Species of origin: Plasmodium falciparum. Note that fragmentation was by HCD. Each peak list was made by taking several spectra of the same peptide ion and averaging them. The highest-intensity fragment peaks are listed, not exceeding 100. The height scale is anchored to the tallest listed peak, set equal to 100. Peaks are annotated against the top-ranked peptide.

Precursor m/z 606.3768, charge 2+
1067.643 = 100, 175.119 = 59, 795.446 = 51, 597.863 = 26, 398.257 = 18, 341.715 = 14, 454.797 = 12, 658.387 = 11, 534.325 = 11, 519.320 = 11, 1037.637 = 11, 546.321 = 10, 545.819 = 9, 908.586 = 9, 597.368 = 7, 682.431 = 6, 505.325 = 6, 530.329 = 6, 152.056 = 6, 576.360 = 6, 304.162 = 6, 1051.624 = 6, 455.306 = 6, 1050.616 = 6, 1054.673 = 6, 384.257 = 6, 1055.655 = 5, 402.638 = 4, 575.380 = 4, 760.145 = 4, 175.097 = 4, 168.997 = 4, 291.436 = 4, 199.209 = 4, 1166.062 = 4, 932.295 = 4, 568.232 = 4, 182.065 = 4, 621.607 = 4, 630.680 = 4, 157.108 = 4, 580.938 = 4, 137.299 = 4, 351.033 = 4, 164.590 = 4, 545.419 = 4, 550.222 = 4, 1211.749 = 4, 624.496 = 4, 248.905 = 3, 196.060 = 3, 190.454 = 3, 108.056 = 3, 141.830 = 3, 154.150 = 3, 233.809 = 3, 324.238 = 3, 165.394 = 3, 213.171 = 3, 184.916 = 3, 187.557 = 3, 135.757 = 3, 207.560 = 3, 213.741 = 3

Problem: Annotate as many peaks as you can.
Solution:
m/z 175.12: y1
m/z 795.45: y6
m/z 597.86: parent-NH3^2
m/z 398.26: b4^2
m/z 454.80: b5^2
m/z 658.39: y5
m/z 519.32: b6^2
m/z 1037.64: b6
m/z 908.59: b5
m/z 597.37: parent-H2O^2
m/z 530.33: y4
m/z 304.16: y2
m/z 455.31: b5^2 isotope
m/z 157.11: y1-H2O
m/z 1211.75: parent

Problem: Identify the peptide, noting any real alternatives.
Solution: {"(itraq4)-K(itraq4)HQLLER": 0.99}

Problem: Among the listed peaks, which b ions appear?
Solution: b4, b5 and b6.

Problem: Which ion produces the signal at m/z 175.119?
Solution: Peak at m/z 175.119, assigned y1: the last residue (R), charge 1+.

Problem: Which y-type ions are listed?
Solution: y1, y2, y4, y5 and y6.